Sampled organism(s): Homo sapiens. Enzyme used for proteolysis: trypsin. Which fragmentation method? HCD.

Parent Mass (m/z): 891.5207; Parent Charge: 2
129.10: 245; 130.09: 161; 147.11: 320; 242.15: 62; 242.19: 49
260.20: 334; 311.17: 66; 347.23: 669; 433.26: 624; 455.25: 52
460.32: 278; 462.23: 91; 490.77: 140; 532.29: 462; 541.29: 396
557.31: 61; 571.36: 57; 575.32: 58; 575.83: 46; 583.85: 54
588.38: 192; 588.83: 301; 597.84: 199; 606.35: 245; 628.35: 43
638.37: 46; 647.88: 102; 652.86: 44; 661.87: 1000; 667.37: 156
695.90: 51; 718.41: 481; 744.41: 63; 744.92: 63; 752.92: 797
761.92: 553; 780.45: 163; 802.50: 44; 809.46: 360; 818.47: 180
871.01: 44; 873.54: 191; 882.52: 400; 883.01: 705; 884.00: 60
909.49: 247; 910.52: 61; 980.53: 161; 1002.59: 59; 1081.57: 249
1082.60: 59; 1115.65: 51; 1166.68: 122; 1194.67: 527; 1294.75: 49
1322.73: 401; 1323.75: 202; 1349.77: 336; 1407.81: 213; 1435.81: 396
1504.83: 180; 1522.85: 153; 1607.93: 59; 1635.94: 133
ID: YLRPHLEATLQLSLK
How sure: 0.99
Modified residues: none; Chemical formula: C82H136N22O22; Precursor mass error: +3.9 ppm; Intensity explained: 89%; From protein: Importin-5 (IPO5, O00410); Location: 250-264
Interpreted peaks: 661.87 b11++; 752.92 b13-H2O++; 883.01 parent-NH3++; 347.23 y3; 433.26 b3; 761.92 b13++; 1194.67 b10; 718.41 b12++; 532.29 b9-H2O++; 1322.73 b11; 882.52 parent-H2O++; 541.29 b9++; 1435.81 b12; 809.46 b14-H2O++; 1349.77 y12; 260.20 y2; 147.11 y1; 588.83 b10-H2O++; 460.32 y4; 1081.57 b9; 909.49 b7; 129.10 y1-H2O; 1407.81 a12; 597.84 b10++; 588.38 y5; 873.54 y8; 818.47 b14++; 1504.83 b13-H2O; 780.45 b6; 130.09 y1-NH3; 980.53 b8; 667.37 b5; 1522.85 b13; 490.77 b8++; 1635.94 b14; 1166.68 a10; 242.15 int. LQ; 1002.59 y9; 1607.93 a14; 571.36 y5-NH3; 455.25 b7++; 242.19 y2-H2O; 652.86 b11-H2O++; 802.50 y7